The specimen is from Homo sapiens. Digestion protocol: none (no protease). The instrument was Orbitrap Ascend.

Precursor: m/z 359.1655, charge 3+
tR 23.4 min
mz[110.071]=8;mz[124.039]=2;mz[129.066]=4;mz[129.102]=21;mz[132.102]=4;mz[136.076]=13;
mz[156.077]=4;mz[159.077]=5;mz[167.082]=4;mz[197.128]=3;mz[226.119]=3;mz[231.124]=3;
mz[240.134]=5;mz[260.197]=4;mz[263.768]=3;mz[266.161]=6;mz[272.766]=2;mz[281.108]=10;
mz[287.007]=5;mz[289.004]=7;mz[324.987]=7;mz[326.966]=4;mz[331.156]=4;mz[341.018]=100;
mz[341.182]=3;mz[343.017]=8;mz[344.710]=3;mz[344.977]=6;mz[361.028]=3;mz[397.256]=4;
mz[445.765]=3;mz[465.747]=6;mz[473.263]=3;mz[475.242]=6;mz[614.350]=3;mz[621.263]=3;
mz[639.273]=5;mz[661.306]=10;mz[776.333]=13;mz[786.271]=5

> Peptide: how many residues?
9 amino acid residues.

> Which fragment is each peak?
156.08 y1 +H; 475.24 y3 +YR; 661.31 y5 +GE; 331.16 y5^2; 776.33 y6 +D; 159.08 a2; 110.07 imm(H); 136.08 imm(Y)

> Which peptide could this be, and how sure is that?
GEIDGEYRH (99%)

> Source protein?
Coatomer subunit delta (ARCN1, P48444), residues 423 to 431.

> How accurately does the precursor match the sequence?
Taking 359.1650 as the calculated m/z, the error equals +1.5 ppm.

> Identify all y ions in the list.
y1, y3, y5 and y6.